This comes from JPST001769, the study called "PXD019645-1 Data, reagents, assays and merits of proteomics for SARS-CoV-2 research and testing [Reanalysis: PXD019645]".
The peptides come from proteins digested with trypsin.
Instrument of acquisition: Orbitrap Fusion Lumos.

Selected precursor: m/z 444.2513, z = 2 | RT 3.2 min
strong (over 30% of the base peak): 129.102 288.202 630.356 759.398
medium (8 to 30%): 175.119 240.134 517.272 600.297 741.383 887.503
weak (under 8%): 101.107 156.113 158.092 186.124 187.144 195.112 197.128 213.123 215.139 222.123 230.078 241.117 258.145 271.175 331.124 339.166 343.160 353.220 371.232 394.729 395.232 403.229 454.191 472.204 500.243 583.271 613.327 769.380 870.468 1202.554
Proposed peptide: KELNDIR (prob. 0.50) / KELNDLR (prob. 0.50)
The sequence fits with Ile and with Leu.
Peak annotations, assuming the first: 288.202 [y2], 759.398 [y6], 630.356 [y5], 175.119 [y1], 600.297 [b5], 741.383 [y6-H2O], 517.272 [y4], 240.134 [b2-H2O], 271.175 [y2-NH3], 583.271 [b5-NH3], 241.117 [b2-NH3], 343.160 [int LND], 258.145 [b2], 403.229 [y3], 613.327 [y5-NH3], 101.107 [a1], 158.092 [y1-NH3], 371.232 [b3], 500.243 [y4-NH3], 230.078 [int ND], 353.220 [b3-H2O], 472.204 [int ELND]